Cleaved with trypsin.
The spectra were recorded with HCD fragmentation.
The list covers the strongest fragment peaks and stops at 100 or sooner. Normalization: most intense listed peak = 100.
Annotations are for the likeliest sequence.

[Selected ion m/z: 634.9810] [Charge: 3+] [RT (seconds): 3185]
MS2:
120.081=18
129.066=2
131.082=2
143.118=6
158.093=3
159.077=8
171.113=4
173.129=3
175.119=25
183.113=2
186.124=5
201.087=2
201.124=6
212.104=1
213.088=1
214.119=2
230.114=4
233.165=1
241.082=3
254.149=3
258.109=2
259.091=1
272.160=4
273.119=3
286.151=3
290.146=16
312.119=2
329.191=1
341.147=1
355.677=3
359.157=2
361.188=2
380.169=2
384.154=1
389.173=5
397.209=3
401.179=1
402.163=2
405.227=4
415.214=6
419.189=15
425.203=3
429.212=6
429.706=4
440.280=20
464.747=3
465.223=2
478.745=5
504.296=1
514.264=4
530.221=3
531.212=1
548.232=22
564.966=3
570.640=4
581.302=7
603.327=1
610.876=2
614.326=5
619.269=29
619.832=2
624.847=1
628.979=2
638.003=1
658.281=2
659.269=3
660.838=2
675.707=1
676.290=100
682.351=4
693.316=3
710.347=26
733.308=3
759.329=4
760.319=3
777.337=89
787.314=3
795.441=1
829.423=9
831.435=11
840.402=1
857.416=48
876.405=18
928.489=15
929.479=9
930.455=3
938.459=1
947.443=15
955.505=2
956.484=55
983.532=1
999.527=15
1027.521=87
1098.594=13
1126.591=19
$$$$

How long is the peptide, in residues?
It contains 17 residues.

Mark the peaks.
175.12 -> y_1, 290.15 -> y_2, 419.19 -> y_3, 548.23 -> y_4, 619.27 -> y_5, 676.29 -> y_6, 777.34 -> y_7, 389.17 -> y_7 2+, 876.41 -> y_8, 947.44 -> y_9, 241.08 -> b_2, 312.12 -> b_3, 425.20 -> b_4, 581.30 -> b_5, 710.35 -> b_6, 355.68 -> b_6 2+, 857.42 -> b_7, 429.21 -> b_7 2+, 956.48 -> b_8, 478.75 -> b_8 2+, 1027.52 -> b_9, 514.26 -> b_9 2+, 1126.59 -> b_10, 614.33 -> b_11 2+, 158.09 -> y_1-NH3, 273.12 -> y_2-NH3, 401.18 -> y_3-H2O, 402.16 -> y_3-NH3, 530.22 -> y_4-H2O, 658.28 -> y_6-H2O, 659.27 -> y_6-NH3, 759.33 -> y_7-H2O, 380.17 -> y_7-H2O 2+, 429.71 -> y_8-H2O 2+, 465.22 -> y_9-H2O 2+, 693.32 -> b_6-NH3, 213.09 -> a_2, 397.21 -> a_4, 682.35 -> a_6, 829.42 -> a_7, 928.49 -> a_8, 999.53 -> a_9, 1098.59 -> a_10, 628.98 -> precursor-H2O 3+, 129.07 -> int(GA), 131.08 -> int(TG-CO), 143.12 -> int(VA-CO), 159.08 -> int(TG), 171.11 -> int(VA), 173.13 -> int(VT-CO), 183.11 -> int(VT-H2O), 201.09 -> int(EA), 201.12 -> int(VT), 212.10 -> int(TGA-H2O), 230.11 -> int(TGA), 254.15 -> int(AVT-H2O), 258.11 -> int(GAE), 259.09 -> int(EE), 272.16 -> int(AVT), 286.15 -> int(RE), 359.16 -> int(TGAE), 120.08 -> imm F

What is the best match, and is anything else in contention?
1. [Gln->pyro-Glu]-QEALREFVAVTGAEEDR - very strong, 99%